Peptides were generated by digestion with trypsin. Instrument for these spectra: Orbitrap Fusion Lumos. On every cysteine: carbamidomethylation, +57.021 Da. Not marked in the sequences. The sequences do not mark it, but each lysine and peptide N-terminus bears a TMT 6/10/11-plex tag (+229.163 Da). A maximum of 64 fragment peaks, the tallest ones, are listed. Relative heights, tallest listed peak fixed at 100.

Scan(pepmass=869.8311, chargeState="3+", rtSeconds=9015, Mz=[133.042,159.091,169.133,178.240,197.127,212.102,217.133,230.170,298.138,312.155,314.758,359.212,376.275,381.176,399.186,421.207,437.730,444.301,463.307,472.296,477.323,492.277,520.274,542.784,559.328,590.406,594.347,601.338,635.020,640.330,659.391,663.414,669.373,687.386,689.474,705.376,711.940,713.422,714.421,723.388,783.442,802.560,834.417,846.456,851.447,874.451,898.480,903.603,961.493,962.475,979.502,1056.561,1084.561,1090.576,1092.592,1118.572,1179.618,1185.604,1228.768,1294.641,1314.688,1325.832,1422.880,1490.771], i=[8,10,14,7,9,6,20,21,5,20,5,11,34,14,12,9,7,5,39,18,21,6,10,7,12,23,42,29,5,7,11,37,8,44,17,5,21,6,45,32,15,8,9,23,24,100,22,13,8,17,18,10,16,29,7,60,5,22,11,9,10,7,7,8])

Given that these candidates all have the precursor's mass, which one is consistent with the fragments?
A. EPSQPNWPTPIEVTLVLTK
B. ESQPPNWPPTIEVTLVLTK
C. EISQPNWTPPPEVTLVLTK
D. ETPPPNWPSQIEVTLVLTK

C; EISQPNWTPPPEVTLVLTK. Looking at matched b and y ions, we get 7 for A, 7 for B, 18 for C and 7 for D.

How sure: firm, 99%
Fragment matches:
- 159.091: immonium W
- 230.170: tag ion
- 359.212: b1
- 376.275: y1
- 421.207: internal PPPE
- 444.301: a2
- 472.296: b2
- 477.323: y2
- 520.274: internal PPPEV
- 559.328: b3
- 590.406: y3
- 659.391: a4
- 663.414: y10(2+)
- 669.373: b4-18
- 687.386: b4
- 689.474: y4
- 711.940: y11(2+)
- 802.560: y5
- 898.480: b6
- 903.603: y6
- 1056.561: a7
- 1084.561: b7
- 1185.604: b8
- 1228.768: y9
- 1325.832: y10
- 1422.880: y11